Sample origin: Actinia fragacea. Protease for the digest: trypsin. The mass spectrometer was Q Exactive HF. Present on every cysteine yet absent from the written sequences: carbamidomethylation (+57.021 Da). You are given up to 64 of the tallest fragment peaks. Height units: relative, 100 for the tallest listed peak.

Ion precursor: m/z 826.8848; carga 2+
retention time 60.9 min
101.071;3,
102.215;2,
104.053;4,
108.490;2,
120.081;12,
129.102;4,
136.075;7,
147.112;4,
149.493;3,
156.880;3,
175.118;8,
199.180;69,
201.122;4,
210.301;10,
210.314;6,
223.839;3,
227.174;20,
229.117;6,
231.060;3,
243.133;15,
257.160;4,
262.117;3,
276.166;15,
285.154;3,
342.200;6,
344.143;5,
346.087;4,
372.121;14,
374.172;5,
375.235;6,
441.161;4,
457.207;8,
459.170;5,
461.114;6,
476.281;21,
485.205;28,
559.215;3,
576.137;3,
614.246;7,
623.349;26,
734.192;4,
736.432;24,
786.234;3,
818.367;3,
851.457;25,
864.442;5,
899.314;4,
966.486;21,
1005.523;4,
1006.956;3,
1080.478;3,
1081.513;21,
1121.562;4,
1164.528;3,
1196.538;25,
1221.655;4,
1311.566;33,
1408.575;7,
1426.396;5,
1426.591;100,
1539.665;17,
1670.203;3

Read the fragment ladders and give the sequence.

In neutral form, the 2+ precursor at m/z 826.8848 has a mass of 1651.755 Da.

y ladder, read from the C-terminal end, beginning with water plus a proton (19.018):
y1 175.118: +156.100 = R
y2 276.166: +101.048 = T
y3 375.235: +99.069 = V
y4 476.281: +101.046 = T
y5 623.349: +147.068 = F
y6 736.432: +113.083 = L/I
y7 851.457: +115.025 = D
y8 966.486: +115.029 = D
y9 1081.513: +115.027 = D
y10 1196.538: +115.025 = D
y11 1311.566: +115.028 = D
y12 1426.591: +115.025 = D
y13 1539.665: +113.074 = L/I
MH+ exceeds the last y ion by 113.10, corresponding to L/I

b ladder, starting at 1.007 for a proton, read from the N-terminus:
b2 227.174: +226.167 = maybe L/I + L/I
b3 342.200: +115.026 = D

Result: ILDDDDDDLFTVTR, 1651.758 Da (calculated). These steps cannot tell L from I.

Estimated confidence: 0.99
Marked peaks: {"y12+": 1426.591, "a2+": 199.180, "y11+": 1311.566, "y5+": 623.349, "y10+": 1196.538, "y7+": 851.457, "y6+": 736.432, "y8+": 966.486, "y4+": 476.281, "y9+": 1081.513, "b2+": 227.174, "y13+": 1539.665, "y2+": 276.166, "Imm-F": 120.081, "y1+": 175.118, "y12-H2O+": 1408.575, "y3+": 375.235, "b3+": 342.200, "DDDD internal": 461.114, "LD internal": 229.117, "LDD internal": 344.143, "LDDD internal": 459.170, "TV internal": 201.122, "DDD internal": 346.087, "DD internal": 231.060, "parent-NH3++": 818.367}